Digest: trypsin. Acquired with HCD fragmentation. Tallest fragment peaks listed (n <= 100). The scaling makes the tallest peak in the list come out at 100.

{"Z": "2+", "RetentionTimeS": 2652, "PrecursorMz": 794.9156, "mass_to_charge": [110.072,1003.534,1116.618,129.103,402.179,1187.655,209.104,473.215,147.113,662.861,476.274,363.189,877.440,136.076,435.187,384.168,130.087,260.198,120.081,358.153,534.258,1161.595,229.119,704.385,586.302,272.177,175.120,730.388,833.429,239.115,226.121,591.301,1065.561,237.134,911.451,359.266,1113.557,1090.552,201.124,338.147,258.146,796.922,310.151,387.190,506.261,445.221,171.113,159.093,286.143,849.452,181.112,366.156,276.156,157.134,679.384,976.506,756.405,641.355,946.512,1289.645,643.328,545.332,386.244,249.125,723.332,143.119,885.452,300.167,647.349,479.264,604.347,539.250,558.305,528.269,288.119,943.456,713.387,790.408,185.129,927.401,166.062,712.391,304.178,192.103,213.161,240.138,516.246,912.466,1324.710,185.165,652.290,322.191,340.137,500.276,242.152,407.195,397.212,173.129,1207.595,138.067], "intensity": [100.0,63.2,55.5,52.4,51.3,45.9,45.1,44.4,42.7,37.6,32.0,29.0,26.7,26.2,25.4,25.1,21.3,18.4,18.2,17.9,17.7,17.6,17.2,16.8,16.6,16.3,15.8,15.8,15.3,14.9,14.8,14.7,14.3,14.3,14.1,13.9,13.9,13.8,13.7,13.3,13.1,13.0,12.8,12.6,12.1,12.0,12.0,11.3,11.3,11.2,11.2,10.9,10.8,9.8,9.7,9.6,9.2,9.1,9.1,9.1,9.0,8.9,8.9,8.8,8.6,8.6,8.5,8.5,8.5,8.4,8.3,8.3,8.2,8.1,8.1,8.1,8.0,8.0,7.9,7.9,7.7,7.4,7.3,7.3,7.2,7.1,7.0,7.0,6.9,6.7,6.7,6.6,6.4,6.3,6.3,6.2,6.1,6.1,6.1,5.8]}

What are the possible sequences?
{"YTHALGLELDLSEK": 0.99}

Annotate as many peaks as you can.
| m/z | ion |
|---|---|
| 110.07 | immonium H |
| 129.10 | y1-H2O |
| 130.09 | y1-NH3 |
| 136.08 | immonium Y |
| 143.12 | internal LG-CO |
| 147.11 | y1 |
| 157.13 | internal AL-CO |
| 171.11 | internal LG |
| 173.13 | internal LS-CO |
| 185.13 | internal AL |
| 201.12 | internal LS |
| 209.10 | internal HA |
| 229.12 | internal LD |
| 239.12 | internal TH |
| 242.15 | internal ALG |
| 258.15 | y2-H2O |
| 276.16 | y2 |
| 310.15 | internal THA |
| 322.19 | internal HAL |
| 363.19 | y3 |
| 384.17 | b3-H2O |
| 402.18 | b3 |
| 445.22 | a4 |
| 473.22 | b4 |
| 476.27 | y4 |
| 558.31 | a5 |
| 586.30 | b5 |
| 591.30 | y5 |
| 643.33 | b6 |
| 662.86 | y12++ |
| 704.39 | y6 |
| 713.39 | y13++ |
| 756.41 | b7 |
| 833.43 | y7 |
| 885.45 | b8 |
| 946.51 | y8 |
| 1003.53 | y9 |
| 1113.56 | b10 |
| 1116.62 | y10 |
| 1187.66 | y11 |
| 1324.71 | y12 |